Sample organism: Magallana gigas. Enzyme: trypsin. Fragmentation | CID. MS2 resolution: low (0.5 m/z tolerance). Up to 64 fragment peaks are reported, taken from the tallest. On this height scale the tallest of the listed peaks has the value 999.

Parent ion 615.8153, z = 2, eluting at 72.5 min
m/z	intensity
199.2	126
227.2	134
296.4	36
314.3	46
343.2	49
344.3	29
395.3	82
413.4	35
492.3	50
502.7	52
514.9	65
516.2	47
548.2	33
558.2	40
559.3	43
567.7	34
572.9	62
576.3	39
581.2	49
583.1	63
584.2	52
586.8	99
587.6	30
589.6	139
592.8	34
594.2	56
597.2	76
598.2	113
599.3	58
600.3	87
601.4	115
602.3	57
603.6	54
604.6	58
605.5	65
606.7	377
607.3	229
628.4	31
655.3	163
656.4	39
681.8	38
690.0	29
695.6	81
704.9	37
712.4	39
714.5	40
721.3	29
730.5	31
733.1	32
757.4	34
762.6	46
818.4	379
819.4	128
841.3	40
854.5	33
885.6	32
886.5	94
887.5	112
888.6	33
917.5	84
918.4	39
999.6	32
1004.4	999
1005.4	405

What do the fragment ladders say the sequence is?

For the precursor at m/z 615.8153 in charge state 2+, the neutral mass is 1229.616 Da.

The y ions, taken from the C-terminus, build up from water plus a proton (19.018):
y 492.3: +473.3 = a gap (residues unknown)
y 655.3: +163.0 = Y
y 818.4: +163.1 = Y
y 917.5: +99.1 = V
y 1004.4: +86.9 = S
MH+ exceeds the last y ion by 226.2, corresponding to possibly E + P, or L/I + L/I

b series, read from the N-terminus, starting from a proton (1.007):
b2 227.2: +226.2 = possibly E + P, or L/I + L/I
b3 314.3: +87.1 = S
b4 413.4: +99.1 = V
b5 576.3: +162.9 = Y
b7 854.5: +278.2 = possibly D + Y, or F + M, or M + M(+15.99)
From: last b ion; to: whole peptide (MH+ - H2O); difference: 358.1 = a gap (residues unknown)

Joining the ladders at b 854.5 and y 492.3: 115.2 = D

Result: [226.2 Da]SVYYD[358.1 Da], incomplete where a mass is shown.

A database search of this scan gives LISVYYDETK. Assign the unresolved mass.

226.2 Da is LI, whose residues add up to 226.168.
358.1 Da is ETK, whose residues add up to 358.185.
Total: 1229.618 Da calculated, 1229.616 Da from the precursor.

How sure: confident, 99%
Explained peaks: 199.2 is a2, 227.2 is b2, 314.3 is b3, 395.3 is b4-H2O, 413.4 is b4, 492.3 is y4, 576.3 is b5, 606.7 is prec-H2O²⁺, 655.3 is y5, 656.4 is y5+i, 721.3 is b6-H2O, 818.4 is y6, 819.4 is y6+i, 854.5 is b7, 917.5 is y7, 918.4 is y7+i, 1004.4 is y8, 1005.4 is y8+i